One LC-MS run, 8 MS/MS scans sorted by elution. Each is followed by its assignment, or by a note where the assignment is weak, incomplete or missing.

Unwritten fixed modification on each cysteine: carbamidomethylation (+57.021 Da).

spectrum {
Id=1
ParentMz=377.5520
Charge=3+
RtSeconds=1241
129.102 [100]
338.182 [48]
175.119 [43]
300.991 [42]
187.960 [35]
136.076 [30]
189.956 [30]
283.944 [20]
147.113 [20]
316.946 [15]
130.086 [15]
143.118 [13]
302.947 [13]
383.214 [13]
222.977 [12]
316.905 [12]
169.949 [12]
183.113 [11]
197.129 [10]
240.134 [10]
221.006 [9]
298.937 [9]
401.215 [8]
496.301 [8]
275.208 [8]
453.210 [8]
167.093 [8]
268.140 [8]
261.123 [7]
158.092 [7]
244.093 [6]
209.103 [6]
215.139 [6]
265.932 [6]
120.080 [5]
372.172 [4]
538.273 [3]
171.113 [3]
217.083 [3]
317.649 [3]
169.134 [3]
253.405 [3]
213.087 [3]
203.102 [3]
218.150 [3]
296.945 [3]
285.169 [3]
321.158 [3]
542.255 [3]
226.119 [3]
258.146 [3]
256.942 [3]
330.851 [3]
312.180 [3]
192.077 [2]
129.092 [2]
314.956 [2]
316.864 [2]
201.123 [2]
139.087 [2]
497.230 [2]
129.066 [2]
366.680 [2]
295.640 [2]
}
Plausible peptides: unidentified

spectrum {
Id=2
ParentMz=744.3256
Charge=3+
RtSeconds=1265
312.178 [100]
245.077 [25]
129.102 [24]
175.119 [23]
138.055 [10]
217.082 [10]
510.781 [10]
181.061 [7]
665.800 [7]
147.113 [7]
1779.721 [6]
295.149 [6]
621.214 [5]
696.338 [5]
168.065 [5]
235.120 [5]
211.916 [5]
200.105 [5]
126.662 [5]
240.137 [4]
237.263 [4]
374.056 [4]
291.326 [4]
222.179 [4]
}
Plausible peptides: none found

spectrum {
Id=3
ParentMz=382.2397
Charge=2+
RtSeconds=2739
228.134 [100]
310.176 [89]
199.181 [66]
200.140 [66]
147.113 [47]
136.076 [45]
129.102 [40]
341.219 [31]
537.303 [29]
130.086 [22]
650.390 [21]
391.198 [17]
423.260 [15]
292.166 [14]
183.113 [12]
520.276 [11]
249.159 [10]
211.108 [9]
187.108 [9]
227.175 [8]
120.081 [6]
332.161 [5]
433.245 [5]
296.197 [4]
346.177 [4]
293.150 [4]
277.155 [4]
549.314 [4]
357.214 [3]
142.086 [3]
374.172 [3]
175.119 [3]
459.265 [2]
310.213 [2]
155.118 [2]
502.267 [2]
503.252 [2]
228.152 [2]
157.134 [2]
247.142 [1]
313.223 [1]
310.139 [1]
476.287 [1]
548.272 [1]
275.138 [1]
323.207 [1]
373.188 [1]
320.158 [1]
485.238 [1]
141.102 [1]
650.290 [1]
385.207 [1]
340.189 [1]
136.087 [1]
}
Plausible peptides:
  LLVAGYK [doubtful]
Matched peaks:
- 129.102: y1-H2O
- 130.086: y1-NH3
- 136.076: Y immonium
- 147.113: y1
- 199.181: a2
- 211.108: y4-NH3(2+)
- 227.175: b2
- 228.134: int(VAG)
- 292.166: y2-H2O
- 293.150: y2-NH3
- 310.176: y2
- 341.219: int(LVAG)
- 391.198: int(VAGY)
- 520.276: y5-NH3
- 537.303: y5
- 650.390: y6

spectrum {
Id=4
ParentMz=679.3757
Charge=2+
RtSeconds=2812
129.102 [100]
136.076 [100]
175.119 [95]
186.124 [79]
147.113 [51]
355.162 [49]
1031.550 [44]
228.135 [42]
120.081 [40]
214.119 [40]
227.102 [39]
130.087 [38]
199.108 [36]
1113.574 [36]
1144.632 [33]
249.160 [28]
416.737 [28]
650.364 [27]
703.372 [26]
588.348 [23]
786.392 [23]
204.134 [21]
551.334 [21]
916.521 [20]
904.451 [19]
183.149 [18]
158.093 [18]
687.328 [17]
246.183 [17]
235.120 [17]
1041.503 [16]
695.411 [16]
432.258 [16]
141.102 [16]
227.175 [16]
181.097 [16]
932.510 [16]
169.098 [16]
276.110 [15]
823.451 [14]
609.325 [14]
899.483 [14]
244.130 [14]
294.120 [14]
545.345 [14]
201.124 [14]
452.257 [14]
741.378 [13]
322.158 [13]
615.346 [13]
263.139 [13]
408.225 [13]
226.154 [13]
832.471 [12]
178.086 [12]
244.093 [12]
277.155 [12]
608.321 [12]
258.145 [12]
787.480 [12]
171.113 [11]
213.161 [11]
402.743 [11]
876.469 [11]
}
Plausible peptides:
  NVIDENKLSGIR [fairly confident]
Modifications: none | Monoisotopic mass: 1356.7361 Da | Stretches of unproven order: N1-V2, N6-K7, S9-I11
Matched peaks:
- 158.093: y1-NH3
- 175.119: y1
- 186.124: a2
- 214.119: b2
- 258.145: int(LSG)
- 432.258: y4
- 545.345: y5
- 787.480: y7
- 916.521: y8
- 1031.550: y9
- 1144.632: y10
Probably mixed in: RPTSNMVIVDVK [z=2] - y1 147.113, y2 246.183, b6 687.328, b7 786.392, b8 899.483, b10 1113.574

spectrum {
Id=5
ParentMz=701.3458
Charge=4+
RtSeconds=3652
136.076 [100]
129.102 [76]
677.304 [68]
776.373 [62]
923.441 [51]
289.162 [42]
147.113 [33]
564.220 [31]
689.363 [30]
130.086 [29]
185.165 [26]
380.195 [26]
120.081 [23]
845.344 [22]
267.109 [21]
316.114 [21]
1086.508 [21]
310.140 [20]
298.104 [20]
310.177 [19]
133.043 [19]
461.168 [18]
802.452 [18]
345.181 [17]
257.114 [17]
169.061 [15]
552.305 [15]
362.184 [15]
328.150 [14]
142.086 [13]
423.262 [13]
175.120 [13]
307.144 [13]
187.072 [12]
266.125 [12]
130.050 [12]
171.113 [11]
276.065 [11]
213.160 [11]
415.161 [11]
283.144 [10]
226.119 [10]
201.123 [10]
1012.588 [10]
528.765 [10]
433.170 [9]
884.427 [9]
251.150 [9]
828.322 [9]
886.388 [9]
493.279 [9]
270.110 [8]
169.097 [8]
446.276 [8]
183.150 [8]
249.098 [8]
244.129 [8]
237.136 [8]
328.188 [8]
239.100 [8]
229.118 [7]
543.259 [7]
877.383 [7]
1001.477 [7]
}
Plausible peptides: no confident match

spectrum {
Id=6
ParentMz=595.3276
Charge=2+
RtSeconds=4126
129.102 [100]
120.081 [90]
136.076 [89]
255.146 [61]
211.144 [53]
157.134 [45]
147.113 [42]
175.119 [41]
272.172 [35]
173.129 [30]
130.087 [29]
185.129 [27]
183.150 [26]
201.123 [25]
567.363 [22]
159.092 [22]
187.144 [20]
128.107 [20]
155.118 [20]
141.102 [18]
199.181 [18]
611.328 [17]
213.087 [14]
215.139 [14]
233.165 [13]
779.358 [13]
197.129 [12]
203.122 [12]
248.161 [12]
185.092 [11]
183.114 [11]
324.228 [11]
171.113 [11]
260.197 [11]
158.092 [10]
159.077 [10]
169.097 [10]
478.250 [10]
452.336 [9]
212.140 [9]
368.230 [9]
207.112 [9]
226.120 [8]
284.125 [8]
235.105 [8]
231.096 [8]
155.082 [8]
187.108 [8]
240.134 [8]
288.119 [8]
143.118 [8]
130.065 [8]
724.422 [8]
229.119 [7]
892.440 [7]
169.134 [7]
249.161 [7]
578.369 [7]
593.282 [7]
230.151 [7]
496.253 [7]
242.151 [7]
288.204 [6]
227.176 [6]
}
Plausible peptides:
  AIILWDTETK [confident]
Modifications: none | Monoisotopic mass: 1188.6390 Da | Stretches of unproven order: A1-I2, T7-E8
Matched peaks:
- 129.102: y1-H2O
- 130.087: y1-NH3
- 147.113: y1
- 157.134: a2
- 159.092: W immonium
- 185.129: b2
- 230.151: y2-H2O
- 248.161: y2
- 478.250: y4
- 593.282: y5
- 779.358: y6
- 892.440: y7

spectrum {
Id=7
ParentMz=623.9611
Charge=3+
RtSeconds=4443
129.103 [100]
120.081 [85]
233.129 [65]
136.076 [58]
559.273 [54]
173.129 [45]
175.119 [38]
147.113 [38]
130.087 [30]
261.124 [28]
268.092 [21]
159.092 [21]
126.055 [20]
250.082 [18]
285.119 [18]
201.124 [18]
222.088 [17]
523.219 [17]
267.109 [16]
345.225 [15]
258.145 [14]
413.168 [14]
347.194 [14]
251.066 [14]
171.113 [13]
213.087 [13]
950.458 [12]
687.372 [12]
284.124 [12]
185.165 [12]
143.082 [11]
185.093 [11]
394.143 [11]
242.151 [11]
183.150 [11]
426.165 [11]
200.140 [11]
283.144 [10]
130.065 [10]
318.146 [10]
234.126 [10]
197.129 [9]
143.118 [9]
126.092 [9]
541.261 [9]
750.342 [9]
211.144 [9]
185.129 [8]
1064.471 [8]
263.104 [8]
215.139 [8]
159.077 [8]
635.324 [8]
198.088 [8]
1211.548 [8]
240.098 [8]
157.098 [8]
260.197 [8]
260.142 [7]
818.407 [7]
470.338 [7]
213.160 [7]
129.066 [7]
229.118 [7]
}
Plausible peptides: unknown

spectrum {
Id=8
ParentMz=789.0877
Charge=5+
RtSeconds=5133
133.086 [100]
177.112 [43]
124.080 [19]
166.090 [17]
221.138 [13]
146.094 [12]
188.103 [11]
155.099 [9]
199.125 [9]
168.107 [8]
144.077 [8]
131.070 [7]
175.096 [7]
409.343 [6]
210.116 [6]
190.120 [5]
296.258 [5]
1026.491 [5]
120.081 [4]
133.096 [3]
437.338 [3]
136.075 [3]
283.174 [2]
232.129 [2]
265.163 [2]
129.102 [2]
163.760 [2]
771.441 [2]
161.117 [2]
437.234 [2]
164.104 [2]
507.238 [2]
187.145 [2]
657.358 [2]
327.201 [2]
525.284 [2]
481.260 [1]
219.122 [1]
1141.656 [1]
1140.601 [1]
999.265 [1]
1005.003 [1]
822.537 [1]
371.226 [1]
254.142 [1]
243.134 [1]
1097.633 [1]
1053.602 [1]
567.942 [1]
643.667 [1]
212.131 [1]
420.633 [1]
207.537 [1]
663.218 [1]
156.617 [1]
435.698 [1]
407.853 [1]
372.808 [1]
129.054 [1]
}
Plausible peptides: no reliable match

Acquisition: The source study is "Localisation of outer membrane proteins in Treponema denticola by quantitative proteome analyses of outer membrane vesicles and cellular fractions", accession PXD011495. The sample derives from Treponema denticola ATCC 35405. The sample: strain: ATCC 35405. Protease: trypsin. Instrument: Q Exactive (fragmentation by HCD).